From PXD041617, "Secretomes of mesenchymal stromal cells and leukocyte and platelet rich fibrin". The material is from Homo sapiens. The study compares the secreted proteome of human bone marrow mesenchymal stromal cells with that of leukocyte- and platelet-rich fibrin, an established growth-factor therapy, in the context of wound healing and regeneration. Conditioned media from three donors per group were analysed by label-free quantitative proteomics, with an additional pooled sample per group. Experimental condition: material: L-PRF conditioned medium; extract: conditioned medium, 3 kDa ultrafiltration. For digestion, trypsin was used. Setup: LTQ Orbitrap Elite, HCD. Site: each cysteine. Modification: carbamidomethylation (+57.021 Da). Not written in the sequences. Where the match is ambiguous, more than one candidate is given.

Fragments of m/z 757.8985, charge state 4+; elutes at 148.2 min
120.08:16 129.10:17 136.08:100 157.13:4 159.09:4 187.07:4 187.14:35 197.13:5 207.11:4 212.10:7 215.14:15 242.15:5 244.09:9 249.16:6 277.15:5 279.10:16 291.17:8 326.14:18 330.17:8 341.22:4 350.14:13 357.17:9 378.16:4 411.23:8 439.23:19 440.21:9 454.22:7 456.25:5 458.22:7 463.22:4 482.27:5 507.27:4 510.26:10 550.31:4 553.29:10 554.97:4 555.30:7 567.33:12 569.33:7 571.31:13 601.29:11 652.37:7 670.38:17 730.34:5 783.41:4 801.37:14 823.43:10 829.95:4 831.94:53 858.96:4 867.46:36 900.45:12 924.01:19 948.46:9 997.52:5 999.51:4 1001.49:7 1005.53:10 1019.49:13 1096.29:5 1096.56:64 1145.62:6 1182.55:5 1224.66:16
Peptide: TLDAGLVYDAYLAPNNLKPVVAEFYGSK (confidence 99%)
Formula: C141H214N32O42; Intensity explained: 89%; Organism: Homo sapiens; Observed mass: 3027.565 Da; Cleavage: one end was not made by the enzyme
Fragment assignments: immonium F (120.08), y(1)-H2O+ (129.10), immonium Y (136.08), int. DA (187.07), a(2)+ (187.14), b(2)-H2O+ (197.13), int. PN (212.10), b(2)+ (215.14), int. AGL (242.15), int. DAG (244.09), int. YL-CO (249.16), int. YL (277.15), int. YD (279.10), y(3)+ (291.17), int. PNN (326.14), b(3)+ (330.17), int. AGLV (341.22), int. YDA (350.14), int. LDAG (357.17), int. VYD (378.16), int. PNNL (439.23), b(5)-H2O+ (440.21), y(4)+ (454.22), b(5)+ (458.22), int. DAYL (463.22), b(6)-H2O+ (553.29), y(15)+++ (554.97), y(15)+++ iso1 (555.30), b(6)+ (571.31), y(5)+ (601.29), b(7)-H2O+ (652.37), b(7)+ (670.38), y(6)+ (730.34), y(14)++ (783.41), y(7)+ (801.37), y(15)-NH3++ (823.43), y(15)++ (831.94), y(16)-NH3++ (858.96), y(16)++ (867.46), y(8)+ (900.45), y(17)++ (924.01), b(9)+ (948.46), y(9)+ (999.51), b(10)-H2O+ (1001.49), y(18)++ (1005.53), b(10)+ (1019.49), y(10)+ (1096.56), b(11)+ (1182.55), y(11)+ (1224.66)